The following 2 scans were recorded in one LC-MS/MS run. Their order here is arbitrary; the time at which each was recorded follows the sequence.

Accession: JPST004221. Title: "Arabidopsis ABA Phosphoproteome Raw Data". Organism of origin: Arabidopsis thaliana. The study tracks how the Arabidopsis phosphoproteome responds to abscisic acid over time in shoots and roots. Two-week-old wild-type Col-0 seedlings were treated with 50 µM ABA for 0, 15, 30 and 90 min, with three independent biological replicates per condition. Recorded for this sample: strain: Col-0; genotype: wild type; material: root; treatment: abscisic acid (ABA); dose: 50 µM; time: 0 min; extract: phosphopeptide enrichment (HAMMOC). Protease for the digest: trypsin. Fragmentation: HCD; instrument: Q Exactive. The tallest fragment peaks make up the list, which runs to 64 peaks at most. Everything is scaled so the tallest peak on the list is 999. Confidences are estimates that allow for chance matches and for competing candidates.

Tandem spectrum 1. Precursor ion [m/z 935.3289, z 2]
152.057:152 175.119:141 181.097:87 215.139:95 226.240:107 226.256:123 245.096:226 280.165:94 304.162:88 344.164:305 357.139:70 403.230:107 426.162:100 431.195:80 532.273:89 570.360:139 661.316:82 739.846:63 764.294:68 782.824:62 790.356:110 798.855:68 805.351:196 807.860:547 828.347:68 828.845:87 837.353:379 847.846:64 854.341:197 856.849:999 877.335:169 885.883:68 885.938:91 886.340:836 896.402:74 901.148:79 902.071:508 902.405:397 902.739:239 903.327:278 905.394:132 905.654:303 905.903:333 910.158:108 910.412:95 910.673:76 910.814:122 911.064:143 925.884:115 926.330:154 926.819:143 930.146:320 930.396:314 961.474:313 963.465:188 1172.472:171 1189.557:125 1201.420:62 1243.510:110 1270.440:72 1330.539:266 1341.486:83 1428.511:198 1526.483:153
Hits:
- M[+15.9949]PVSAS[+79.9663]S[+79.9663]EDEEEVER (0.99)
Peak annotations: y_1 175.119, b_2-CH4SO 181.097, b_2 245.096, b_3-CH4SO 280.165, y_2 304.162, b_3 344.164, y_3 403.230, b_4 431.195, y_4 532.273, y_5 661.316, y_13-H3PO4++ 764.294, y_6 790.356, p-H3PO4++ 886.340, p-CH4SO++ 903.327, y_7 905.394, p-H2O++ 926.330, p-NH3++ 926.819, y_9 1201.420, y_10-H3PO4 1270.440, y_11-H3PO4 1341.486, y_12-H3PO4 1428.511, y_12 1526.483
Retention time: 39.7 min

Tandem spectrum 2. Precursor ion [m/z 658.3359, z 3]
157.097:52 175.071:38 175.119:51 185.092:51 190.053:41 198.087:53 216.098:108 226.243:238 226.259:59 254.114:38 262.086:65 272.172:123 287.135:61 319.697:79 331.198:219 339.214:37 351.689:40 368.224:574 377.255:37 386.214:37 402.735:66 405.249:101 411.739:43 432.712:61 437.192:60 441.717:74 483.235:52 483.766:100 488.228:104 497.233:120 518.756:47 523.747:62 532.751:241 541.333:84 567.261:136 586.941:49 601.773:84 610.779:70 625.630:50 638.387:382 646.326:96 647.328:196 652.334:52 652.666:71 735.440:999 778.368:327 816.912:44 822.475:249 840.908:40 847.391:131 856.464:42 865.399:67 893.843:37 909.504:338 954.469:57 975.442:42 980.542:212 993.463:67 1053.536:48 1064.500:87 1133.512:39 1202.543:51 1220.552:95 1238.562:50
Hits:
- LRS[+79.9663]PLMSQASSPPPLPSK (0.99)
Peak annotations: y_3-H2O++ 157.097, internal-SS 175.071, internal-SP 185.092, internal-SQ-H2O 198.087, internal-SQ 216.098, internal-SQA 287.135, y_6++ 319.697, y_3 331.198, b_3-H3PO4 339.214, y_7++ 368.224, y_8-H2O++ 402.735, internal-PPPL 405.249, y_8++ 411.739, b_3 437.192, b_9-H3PO4++ 483.766, b_8-H2O++ 488.228, b_8++ 497.233, b_9-H2O++ 523.747, b_9++ 532.751, y_5 541.333, b_10-H2O++ 567.261, b_11-H2O++ 610.779, y_6 638.387, b_5 647.328, p-H2O+++ 652.334, p-NH3+++ 652.666, y_7 735.440, b_6 778.368, y_8 822.475, b_7-H2O 847.391, b_7 865.399, y_9 909.504, b_8-H2O 975.442, y_10 980.542, b_8 993.463, b_9 1064.500, b_10-H2O 1133.512, b_11-H2O 1220.552, b_11 1238.562
Retention time: 68.9 min